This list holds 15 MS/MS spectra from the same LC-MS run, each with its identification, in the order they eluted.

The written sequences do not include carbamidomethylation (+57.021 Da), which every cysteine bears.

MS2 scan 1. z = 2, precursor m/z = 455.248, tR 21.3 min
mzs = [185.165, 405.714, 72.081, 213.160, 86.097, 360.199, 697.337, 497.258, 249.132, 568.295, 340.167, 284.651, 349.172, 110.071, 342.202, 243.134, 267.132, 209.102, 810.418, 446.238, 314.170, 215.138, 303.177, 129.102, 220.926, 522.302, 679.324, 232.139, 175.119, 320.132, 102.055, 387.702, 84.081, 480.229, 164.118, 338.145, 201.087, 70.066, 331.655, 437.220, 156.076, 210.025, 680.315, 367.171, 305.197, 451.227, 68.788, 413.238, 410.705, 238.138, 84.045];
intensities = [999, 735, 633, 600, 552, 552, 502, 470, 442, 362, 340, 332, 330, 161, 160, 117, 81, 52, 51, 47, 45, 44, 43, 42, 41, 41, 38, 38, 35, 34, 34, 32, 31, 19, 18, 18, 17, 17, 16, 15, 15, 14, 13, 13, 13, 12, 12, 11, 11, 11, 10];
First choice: VLEAHGAGR, probability 0.99
Peak labels: immonium V (72.081), immonium E-H2O (84.045), immonium L/I (86.097), immonium E (102.055), immonium H (110.071), y1 (175.119), a2 (185.165), internal EA (201.087), internal AH (209.102), b2 (213.160), internal LE-CO (215.138), y2 (232.139), internal LE (243.134), y5++ (249.132), y6++ (284.651), y3 (303.177), internal LEA (314.170), internal EAH (338.145), y7-H2O++ (340.167), b3 (342.202), y7++ (349.172), y4 (360.199), y8++ (405.714), b4 (413.238), precursor-H2O++ (446.238), internal LEAH (451.227), y5-NH3 (480.229), y5 (497.258), y6 (568.295), y7-H2O (679.324), y7-NH3 (680.315), y7 (697.337), y8 (810.418)

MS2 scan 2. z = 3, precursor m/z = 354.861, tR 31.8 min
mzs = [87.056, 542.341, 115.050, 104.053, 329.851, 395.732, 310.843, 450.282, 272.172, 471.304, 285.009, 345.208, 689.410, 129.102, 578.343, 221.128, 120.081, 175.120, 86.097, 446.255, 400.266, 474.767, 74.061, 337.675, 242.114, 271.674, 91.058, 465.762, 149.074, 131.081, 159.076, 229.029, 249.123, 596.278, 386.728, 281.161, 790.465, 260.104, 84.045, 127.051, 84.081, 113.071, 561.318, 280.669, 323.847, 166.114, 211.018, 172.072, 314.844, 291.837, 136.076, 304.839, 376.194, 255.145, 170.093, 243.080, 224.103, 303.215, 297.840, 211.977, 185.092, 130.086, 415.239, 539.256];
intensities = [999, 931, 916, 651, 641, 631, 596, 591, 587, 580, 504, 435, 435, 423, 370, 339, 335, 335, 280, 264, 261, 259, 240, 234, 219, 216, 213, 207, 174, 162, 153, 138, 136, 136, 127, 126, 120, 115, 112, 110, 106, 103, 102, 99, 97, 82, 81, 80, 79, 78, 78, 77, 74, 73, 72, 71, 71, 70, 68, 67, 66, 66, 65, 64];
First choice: GGGTTFAAKPR, probability 0.99
Peak labels: immonium T (74.061), immonium K-NH3 (84.081), a2 (87.056), b2 (115.050), immonium F (120.081), internal GT-CO (131.081), internal GT (159.076), b3 (172.072), y1 (175.120), internal TF-CO (221.128), internal TF (249.123), y2-NH3 (255.145), y5++ (271.674), y2 (272.172), y8+++ (297.840), y6++ (345.208), y7-H2O++ (386.728), y7++ (395.732), y3 (400.266), y8++ (446.255), y9-H2O++ (465.762), y4 (471.304), y9++ (474.767), y5 (542.341), y6 (689.410), y7 (790.465)

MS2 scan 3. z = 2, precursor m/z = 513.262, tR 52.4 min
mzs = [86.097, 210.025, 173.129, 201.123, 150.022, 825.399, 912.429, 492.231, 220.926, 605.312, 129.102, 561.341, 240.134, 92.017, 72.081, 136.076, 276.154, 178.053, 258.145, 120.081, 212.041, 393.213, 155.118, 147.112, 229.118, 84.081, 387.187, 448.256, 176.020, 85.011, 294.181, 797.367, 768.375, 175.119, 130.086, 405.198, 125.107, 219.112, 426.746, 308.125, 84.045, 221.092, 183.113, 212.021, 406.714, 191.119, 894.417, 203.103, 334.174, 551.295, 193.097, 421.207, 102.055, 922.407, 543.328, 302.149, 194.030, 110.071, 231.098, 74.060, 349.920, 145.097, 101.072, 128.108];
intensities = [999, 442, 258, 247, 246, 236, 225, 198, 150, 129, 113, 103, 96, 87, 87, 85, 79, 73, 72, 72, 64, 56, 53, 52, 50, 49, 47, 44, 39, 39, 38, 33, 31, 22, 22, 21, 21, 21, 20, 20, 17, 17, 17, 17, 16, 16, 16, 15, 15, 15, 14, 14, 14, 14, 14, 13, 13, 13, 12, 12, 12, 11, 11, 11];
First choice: LSGYISEEK, probability 0.99
Peak labels: immonium E-H2O (84.045), immonium K-NH3 (84.081), immonium L/I (86.097), immonium E (102.055), y1-H2O (129.102), y1-NH3 (130.086), immonium Y (136.076), y1 (147.112), a2 (173.129), b2-H2O (183.113), internal GY-CO (193.097), b2 (201.123), internal GY (221.092), b3-H2O (240.134), b3 (258.145), y2 (276.154), internal SGY (308.125), internal GYI (334.174), y3-H2O (387.187), a4 (393.213), y3 (405.198), b4 (421.207), y4 (492.231), y5 (605.312), y6 (768.375), y7 (825.399), y8-H2O (894.417), y8 (912.429)

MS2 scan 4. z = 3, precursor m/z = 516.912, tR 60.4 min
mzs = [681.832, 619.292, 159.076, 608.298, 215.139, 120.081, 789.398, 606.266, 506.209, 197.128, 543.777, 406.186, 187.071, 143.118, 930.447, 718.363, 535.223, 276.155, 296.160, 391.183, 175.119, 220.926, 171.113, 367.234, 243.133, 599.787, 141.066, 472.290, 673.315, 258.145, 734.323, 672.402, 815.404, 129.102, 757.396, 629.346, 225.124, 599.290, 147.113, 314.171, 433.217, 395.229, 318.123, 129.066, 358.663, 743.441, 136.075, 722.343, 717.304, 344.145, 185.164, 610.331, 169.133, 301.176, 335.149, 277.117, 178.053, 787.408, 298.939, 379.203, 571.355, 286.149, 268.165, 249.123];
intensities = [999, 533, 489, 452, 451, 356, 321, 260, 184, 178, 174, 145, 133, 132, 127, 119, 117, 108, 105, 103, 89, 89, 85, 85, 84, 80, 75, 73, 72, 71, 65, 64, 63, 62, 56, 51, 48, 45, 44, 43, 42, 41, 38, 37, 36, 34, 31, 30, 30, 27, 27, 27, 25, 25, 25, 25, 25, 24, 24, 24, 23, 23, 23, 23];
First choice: DAFERPVQAEACR, probability 0.99
Peak labels: immonium F (120.081), a2 (159.076), internal PV-CO (169.133), y1 (175.119), b2 (187.071), internal PV (197.128), internal FE-CO (249.123), internal FE (277.117), internal ER (286.149), y2-NH3 (318.123), y2 (335.149), y6-H2O++ (358.663), y3 (406.186), internal FER (433.217), y4 (535.223), y9++ (543.777), y10-NH3++ (599.787), y5 (606.266), y10++ (608.298), y11-NH3++ (673.315), y11++ (681.832), y6-NH3 (717.304), y6 (734.323), a7 (787.408), b7 (815.404), y8 (930.447)

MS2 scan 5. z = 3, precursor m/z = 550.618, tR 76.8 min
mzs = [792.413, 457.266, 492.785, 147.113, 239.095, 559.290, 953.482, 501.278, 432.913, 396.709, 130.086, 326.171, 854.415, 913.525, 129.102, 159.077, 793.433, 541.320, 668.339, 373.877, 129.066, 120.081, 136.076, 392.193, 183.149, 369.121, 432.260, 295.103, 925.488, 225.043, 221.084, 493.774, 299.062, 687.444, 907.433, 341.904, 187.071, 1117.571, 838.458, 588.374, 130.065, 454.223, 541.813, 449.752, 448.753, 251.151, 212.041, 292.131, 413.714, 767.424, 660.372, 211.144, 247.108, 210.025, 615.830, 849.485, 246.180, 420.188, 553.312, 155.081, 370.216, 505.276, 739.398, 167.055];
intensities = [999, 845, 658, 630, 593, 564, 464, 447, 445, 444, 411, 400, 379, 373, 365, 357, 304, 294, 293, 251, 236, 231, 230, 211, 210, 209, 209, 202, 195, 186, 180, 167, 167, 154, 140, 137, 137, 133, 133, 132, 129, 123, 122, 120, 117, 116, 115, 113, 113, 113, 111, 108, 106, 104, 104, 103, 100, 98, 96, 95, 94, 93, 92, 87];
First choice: AGAGYLPLDPGHPTQR, probability 0.90
Peak labels: b2 (129.066), immonium Y (136.076), internal AGY (292.131), internal PLD (326.171), a5 (392.193), y7++ (396.709), b5 (420.188), y8++ (454.223), y4 (501.278), y10++ (559.290), y11++ (615.830), y7 (792.413), y8 (907.433), y10 (1117.571)
Looks chimeric with: DAPIRDWVK, 2+, precursor 550.30. Ions: y1 (147.113), b2 (187.071), y2 (246.180), y3 (432.260), b5 (553.312), b6 (668.339), b7 (854.415), y7 (913.525), b8 (953.482)

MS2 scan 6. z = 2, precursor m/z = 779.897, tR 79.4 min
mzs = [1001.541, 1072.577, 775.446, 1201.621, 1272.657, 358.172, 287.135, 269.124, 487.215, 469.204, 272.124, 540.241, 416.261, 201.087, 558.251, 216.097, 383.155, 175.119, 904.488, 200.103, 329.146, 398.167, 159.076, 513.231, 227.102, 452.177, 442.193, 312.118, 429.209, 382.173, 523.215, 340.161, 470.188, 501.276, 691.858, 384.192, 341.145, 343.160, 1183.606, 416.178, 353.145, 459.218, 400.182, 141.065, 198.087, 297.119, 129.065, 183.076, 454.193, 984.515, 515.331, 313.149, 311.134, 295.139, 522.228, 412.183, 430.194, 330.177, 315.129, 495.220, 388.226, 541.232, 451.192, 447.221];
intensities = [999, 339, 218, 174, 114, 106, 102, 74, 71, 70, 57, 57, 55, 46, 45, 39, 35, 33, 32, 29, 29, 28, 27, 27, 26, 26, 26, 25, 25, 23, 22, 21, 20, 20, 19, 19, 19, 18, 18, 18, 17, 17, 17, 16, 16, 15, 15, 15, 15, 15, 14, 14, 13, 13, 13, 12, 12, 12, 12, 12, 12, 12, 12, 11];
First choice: ASQAEAPEPYVGALR, probability 0.99
Peak labels: internal GA (129.065), b2-H2O (141.065), b2 (159.076), y1 (175.119), internal AE-H2O (183.076), internal SQ-H2O (198.087), internal QA (200.103), internal AE (201.087), internal SQ (216.097), internal PE (227.102), b3-H2O (269.124), internal AEA (272.124), b3 (287.135), internal QAE-H2O (311.134), internal QAE (329.146), a4 (330.177), b4-H2O (340.161), b4-NH3 (341.145), b4 (358.172), y7++ (388.226), internal QAEA (400.182), internal SQAE (416.178), y4 (416.261), a5 (459.218), b5-H2O (469.204), b5-NH3 (470.188), b5 (487.215), y9++ (501.276), y5 (515.331), b6-H2O (540.241), b6 (558.251), y13-H2O++ (691.858), y7 (775.446), y8 (904.488), y9-NH3 (984.515), y9 (1001.541), y10 (1072.577), y11-H2O (1183.606), y11 (1201.621), y12 (1272.657)

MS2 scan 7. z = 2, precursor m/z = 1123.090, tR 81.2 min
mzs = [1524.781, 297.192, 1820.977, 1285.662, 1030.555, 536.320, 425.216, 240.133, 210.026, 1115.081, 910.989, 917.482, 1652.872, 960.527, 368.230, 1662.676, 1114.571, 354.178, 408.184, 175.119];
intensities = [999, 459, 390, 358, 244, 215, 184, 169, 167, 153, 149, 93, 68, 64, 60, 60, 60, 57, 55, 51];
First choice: NAPAAPAKPAAPAAEAPIFAAGDR, probability 0.90
Peak labels: y1 (175.119), internal APA (240.133), internal PAK (297.192), b4 (354.178), internal APAK (368.230), b5-NH3 (408.184), b5 (425.216), internal PAAPAK (536.320), y19++ (910.989), y9 (917.482), b11 (960.527), y22++ (1030.555), precursor-NH3++ (1114.571), precursor-NH3++ isotope (1115.081), y13 (1285.662), y16 (1524.781), y17 (1652.872), y19 (1820.977)

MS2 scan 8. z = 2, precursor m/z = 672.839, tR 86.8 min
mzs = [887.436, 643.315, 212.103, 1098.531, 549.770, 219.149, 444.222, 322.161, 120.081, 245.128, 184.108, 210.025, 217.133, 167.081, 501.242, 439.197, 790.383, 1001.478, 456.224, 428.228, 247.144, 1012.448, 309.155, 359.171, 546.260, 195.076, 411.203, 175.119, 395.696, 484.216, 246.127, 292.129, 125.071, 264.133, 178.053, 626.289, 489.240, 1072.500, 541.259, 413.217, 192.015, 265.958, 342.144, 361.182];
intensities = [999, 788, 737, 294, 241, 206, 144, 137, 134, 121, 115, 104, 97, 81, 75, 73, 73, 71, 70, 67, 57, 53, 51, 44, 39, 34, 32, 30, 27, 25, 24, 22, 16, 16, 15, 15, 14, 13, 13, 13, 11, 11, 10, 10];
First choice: FVPNPFPGGAGER, probability 0.99
Peak labels: immonium F (120.081), y1 (175.119), internal PN-CO (184.108), internal PN (212.103), internal PF-CO (217.133), a2 (219.149), internal PF (245.128), b2 (247.144), internal PNP (309.155), y7++ (322.161), internal NPF (359.171), y3 (361.182), y8++ (395.696), y9++ (444.222), internal PNPF (456.224), y5 (489.240), y10++ (501.242), y11-NH3++ (541.259), y6 (546.260), y11++ (549.770), y7-NH3 (626.289), y7 (643.315), y8 (790.383), y9 (887.436), y10 (1001.478), y11 (1098.531)

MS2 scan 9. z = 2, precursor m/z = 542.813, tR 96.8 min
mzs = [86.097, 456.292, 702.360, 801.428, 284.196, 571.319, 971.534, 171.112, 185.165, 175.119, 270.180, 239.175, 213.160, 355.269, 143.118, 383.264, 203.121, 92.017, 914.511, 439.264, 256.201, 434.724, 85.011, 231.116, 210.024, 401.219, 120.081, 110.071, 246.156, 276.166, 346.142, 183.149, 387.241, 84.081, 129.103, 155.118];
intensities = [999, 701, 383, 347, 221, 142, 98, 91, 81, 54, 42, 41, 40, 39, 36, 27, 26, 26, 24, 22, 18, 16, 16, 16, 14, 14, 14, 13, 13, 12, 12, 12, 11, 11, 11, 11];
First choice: LGIVMDPIAR, probability 0.99
Peak labels: immonium L/I (86.097), a2 (143.118), b2 (171.112), y1 (175.119), internal IV-CO (185.165), internal VM-CO (203.121), internal IV (213.160), internal VM (231.116), y2 (246.156), a3 (256.201), internal GIV (270.180), b3 (284.196), internal VMD (346.142), a4 (355.269), b4 (383.264), y7++ (401.219), y4-NH3 (439.264), y4 (456.292), y5 (571.319), y6 (702.360), y7 (801.428), y8 (914.511), y9 (971.534)

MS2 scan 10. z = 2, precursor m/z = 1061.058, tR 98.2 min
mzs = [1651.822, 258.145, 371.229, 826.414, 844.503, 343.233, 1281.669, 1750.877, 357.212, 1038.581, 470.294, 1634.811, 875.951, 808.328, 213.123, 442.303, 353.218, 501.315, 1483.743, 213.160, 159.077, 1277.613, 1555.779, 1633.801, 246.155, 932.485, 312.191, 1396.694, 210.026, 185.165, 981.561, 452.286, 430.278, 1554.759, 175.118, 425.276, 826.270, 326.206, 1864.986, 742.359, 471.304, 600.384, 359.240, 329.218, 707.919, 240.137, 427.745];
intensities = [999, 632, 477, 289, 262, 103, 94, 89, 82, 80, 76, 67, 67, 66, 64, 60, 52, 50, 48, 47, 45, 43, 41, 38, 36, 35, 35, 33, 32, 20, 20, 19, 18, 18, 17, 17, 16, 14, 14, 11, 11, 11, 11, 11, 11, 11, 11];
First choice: SAVIVPASDNEGHPFVAALAR, probability 0.99
Peak labels: b2 (159.077), y1 (175.118), internal VI-CO (185.165), internal VI (213.160), b3-H2O (240.137), y2 (246.155), b3 (258.145), a4 (343.233), b4-H2O (353.218), y3 (359.240), b4 (371.229), y4 (430.278), a5 (442.303), b5-H2O (452.286), b5 (470.294), y5 (501.315), y6 (600.384), y14++ (742.359), y16++ (826.414), y8 (844.503), y17++ (875.951), y18++ (932.485), y9 (981.561), y10 (1038.581), b13 (1277.613), y12 (1281.669), y13 (1396.694), y14 (1483.743), y15 (1554.759), y16-H2O (1633.801), y16-NH3 (1634.811), y16 (1651.822), y17 (1750.877)

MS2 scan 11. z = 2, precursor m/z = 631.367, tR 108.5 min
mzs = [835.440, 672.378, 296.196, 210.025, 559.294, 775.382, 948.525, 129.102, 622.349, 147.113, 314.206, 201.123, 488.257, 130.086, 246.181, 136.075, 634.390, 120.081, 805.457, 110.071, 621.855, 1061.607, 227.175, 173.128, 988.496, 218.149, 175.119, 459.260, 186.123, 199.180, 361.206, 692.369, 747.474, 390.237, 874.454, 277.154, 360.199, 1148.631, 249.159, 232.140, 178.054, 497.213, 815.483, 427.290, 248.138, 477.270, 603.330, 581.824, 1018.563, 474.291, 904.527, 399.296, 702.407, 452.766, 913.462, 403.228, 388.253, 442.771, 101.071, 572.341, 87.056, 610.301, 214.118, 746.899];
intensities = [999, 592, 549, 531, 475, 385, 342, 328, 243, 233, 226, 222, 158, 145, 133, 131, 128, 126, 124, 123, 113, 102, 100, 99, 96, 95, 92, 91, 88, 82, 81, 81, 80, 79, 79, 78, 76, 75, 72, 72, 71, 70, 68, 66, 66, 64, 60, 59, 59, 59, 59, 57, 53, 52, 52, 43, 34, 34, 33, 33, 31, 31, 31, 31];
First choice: LSLLYLAQQGR, probability 0.99
Peak labels: immonium Q (101.071), immonium Y (136.075), a2 (173.128), y1 (175.119), internal LL-CO (199.180), b2 (201.123), internal LL (227.175), y2 (232.140), internal LY-CO (249.159), internal LY (277.154), b3-H2O (296.196), b3 (314.206), y3 (360.199), internal LLY (390.237), a4 (399.296), b4 (427.290), internal SLLY (477.270), y4 (488.257), y5 (559.294), b5-H2O (572.341), y6 (672.378), y7 (835.440), y8 (948.525), y9 (1061.607), y10 (1148.631)
Looks chimeric with: IKHPSEIVNVGDEIDVK, 3+, precursor 631.34. Ions: y1 (147.113), y2 (246.181), y3 (361.206), y4 (474.291), y5 (603.330), b6 (692.369), y7 (775.382), b7 (805.457), y8 (874.454), b8 (904.527), y9 (988.496), b9 (1018.563)

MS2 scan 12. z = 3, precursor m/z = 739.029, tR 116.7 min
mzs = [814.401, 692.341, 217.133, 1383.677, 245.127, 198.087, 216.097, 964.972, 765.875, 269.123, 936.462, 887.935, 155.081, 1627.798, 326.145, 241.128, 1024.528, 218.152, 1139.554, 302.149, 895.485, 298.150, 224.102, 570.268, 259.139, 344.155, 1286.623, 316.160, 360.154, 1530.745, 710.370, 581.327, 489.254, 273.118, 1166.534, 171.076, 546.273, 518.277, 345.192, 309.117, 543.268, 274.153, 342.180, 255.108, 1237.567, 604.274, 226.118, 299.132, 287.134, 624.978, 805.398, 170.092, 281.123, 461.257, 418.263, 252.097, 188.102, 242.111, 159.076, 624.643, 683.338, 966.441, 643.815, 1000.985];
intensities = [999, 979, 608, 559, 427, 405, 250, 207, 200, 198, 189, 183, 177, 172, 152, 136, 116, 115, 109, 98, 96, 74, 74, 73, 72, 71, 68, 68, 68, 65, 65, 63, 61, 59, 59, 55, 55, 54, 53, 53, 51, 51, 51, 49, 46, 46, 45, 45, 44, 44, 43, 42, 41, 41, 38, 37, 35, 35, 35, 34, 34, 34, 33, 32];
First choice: AGSAGPFPFPFDEGKEYSIAK, probability 0.99
Peak labels: internal GP (155.081), internal SA (159.076), a3 (188.102), b3-H2O (198.087), b3 (216.097), internal PF-CO (217.133), y2 (218.152), internal AGP (226.118), internal PF (245.127), a4 (259.139), b4-H2O (269.123), internal GSAG (273.118), b4 (287.134), internal GPF (302.149), a5 (316.160), b5-H2O (326.145), internal PFP (342.180), b5 (344.155), internal PFD (360.154), y4 (418.263), b7-H2O (570.268), y5 (581.327), internal PFPFD (604.274), y11++ (643.815), y12-H2O++ (683.338), y12++ (692.341), y6 (710.370), y13++ (765.875), y14-H2O++ (805.398), y14++ (814.401), y15++ (887.935), y8 (895.485), y16++ (936.462), y17++ (964.972), y9 (1024.528), y10 (1139.554), y11 (1286.623), y12 (1383.677), y13 (1530.745), y14 (1627.798)

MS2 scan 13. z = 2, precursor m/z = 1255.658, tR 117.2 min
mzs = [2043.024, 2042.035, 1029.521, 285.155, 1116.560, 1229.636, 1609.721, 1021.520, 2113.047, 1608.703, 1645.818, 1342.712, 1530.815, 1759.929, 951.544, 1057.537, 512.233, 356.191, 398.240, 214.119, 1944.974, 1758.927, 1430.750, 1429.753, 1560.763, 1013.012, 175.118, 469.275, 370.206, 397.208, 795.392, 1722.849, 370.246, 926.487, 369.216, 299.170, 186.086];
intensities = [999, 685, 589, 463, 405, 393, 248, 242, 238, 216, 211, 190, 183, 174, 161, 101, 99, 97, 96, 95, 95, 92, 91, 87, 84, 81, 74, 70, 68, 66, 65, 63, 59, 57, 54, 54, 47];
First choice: VNAIAPGEIDTSILSPGTEEIVER, probability 0.99
Peak labels: y1 (175.118), internal NA (186.086), b2 (214.119), b3 (285.155), internal NAI (299.170), internal NAIA (370.206), a4 (370.246), internal PGEI (397.208), b4 (398.240), b5 (469.275), internal PGEID (512.233), y19-NH3++ (1013.012), y19++ (1021.520), y9 (1029.521), y10 (1116.560), y11 (1229.636), y12 (1342.712), y13 (1429.753), y13 isotope (1430.750), y14 (1530.815), y15 (1645.818), y16 (1758.927), y16 isotope (1759.929), y18 (1944.974), y19 (2042.035), y19 isotope (2043.024), y20 (2113.047)

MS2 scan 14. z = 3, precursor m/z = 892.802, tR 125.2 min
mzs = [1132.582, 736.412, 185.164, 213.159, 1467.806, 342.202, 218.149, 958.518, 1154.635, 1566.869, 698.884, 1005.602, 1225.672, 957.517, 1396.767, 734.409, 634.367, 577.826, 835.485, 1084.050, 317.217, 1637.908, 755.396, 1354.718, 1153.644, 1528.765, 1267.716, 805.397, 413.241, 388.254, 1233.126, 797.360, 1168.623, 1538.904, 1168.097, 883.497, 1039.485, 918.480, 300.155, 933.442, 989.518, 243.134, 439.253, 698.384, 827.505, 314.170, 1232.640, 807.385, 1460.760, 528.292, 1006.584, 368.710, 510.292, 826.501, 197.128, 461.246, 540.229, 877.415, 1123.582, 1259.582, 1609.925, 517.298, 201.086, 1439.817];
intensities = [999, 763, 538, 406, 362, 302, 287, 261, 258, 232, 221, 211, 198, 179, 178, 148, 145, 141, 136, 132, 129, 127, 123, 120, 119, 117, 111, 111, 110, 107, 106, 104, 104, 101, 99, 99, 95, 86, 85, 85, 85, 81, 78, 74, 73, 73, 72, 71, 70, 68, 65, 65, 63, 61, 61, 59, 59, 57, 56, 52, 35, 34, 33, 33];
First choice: LVEAPPSEEEKLEGYGLVPFGLFR, probability 0.90
Peak labels: a2 (185.164), internal VP (197.128), internal EA (201.086), b2 (213.159), internal LE (243.134), internal VEA (300.155), b3 (342.202), y6++ (368.710), b4 (413.241), b5 (510.292), internal PPSEE (540.229), y13++ (734.409), y6 (736.412), b8-H2O (805.397), y7 (835.485), y16-H2O++ (918.480), y9 (1005.602), y19++ (1084.050), y20-H2O++ (1123.582), y20++ (1132.582), y21++ (1168.097), y11 (1225.672), y22++ (1232.640), y12 (1354.718), y13 (1467.806)

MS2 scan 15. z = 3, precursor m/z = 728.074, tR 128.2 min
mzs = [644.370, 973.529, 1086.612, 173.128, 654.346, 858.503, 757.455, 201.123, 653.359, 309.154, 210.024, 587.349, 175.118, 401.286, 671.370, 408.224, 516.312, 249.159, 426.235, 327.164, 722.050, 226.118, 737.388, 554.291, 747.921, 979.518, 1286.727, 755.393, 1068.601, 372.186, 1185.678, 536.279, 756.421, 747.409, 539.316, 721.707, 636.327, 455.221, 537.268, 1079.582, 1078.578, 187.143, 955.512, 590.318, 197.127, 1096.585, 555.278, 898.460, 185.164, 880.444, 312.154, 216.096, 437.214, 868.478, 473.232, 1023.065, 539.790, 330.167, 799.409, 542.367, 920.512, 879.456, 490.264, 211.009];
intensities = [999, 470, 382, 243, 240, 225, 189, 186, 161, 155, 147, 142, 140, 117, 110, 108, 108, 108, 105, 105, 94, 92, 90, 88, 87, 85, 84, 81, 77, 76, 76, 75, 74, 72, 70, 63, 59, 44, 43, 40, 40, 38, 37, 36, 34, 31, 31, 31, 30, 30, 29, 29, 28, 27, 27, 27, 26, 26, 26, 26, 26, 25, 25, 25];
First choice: SLGNTVVPQTVIDTLGADILR, probability 0.99
Peak labels: a2 (173.128), y1 (175.118), internal VP (197.127), b2 (201.123), internal NT (216.096), internal PQ (226.118), internal PQT-H2O (309.154), internal IDT-H2O (312.154), internal PQT (327.164), internal IDT (330.167), b4 (372.186), y3 (401.286), internal VPQT (426.235), b5-H2O (455.221), b5 (473.232), y4 (516.312), internal PQTVI (539.316), b6-H2O (554.291), b6-NH3 (555.278), y5 (587.349), y6 (644.370), b7-H2O (653.359), b7-NH3 (654.346), b7 (671.370), y14++ (756.421), y7 (757.455), y8 (858.503), b9-NH3 (879.456), y9-H2O (955.512), y9 (973.529), b10-H2O (979.518), y10-H2O (1068.601), b11-H2O (1078.578), b11-H2O isotope (1079.582), y10 (1086.612), y11 (1185.678), y12 (1286.727)

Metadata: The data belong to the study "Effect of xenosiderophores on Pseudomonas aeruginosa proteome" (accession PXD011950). Source organism: Pseudomonas aeruginosa PAO1. Cells lysed by sonication; protein precipitated with ammonium acetate in methanol, reduced, alkylated and digested with trypsin; nanoLC-MS/MS on an EASY-nLC 1000 with a Q Exactive Plus, label-free shotgun proteomics. Protein digestion was performed with trypsin.